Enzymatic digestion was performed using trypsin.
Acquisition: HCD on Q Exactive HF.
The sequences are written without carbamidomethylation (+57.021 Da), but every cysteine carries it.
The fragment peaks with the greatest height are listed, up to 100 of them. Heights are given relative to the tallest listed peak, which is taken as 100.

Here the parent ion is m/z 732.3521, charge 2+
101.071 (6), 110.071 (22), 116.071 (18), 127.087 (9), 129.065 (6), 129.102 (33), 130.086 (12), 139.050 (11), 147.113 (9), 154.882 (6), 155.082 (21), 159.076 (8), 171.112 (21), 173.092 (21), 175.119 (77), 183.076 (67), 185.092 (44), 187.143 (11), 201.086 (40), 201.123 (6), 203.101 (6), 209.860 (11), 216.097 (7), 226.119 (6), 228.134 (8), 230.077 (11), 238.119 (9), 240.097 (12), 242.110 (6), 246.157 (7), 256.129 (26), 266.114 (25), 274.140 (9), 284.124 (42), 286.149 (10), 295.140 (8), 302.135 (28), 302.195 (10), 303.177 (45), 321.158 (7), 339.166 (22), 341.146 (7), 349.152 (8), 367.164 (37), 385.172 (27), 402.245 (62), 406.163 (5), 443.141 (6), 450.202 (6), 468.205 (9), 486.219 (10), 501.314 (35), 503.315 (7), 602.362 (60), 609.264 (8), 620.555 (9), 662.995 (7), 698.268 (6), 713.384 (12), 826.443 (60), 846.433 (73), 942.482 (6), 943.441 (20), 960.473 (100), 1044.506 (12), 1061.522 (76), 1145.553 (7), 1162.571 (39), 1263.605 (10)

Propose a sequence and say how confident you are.
(ac)-TGTTTNDETVVQR (almost certain)

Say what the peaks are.
101.07: Q immonium, 116.07: a1, 159.08: internal-GT, 173.09: a2, 175.12: y1, 183.08: b2-H2O, 185.09: internal-TT-H2O, 201.09: b2, 201.12: internal-TV, 203.10: internal-TT, 216.10: internal-TN, 228.13: internal-VQ, 230.08: internal-ND, 274.14: a3, 284.12: b3-H2O, 286.15: y2-NH3, 302.14: b3, 303.18: y2, 385.17: b4-H2O, 402.25: y3, 486.22: b5-H2O, 501.31: y4, 602.36: y5, 846.43: y7, 943.44: y8-NH3, 960.47: y8, 1044.51: y9-NH3, 1061.52: y9, 1145.55: y10-NH3, 1162.57: y10, 1263.61: y11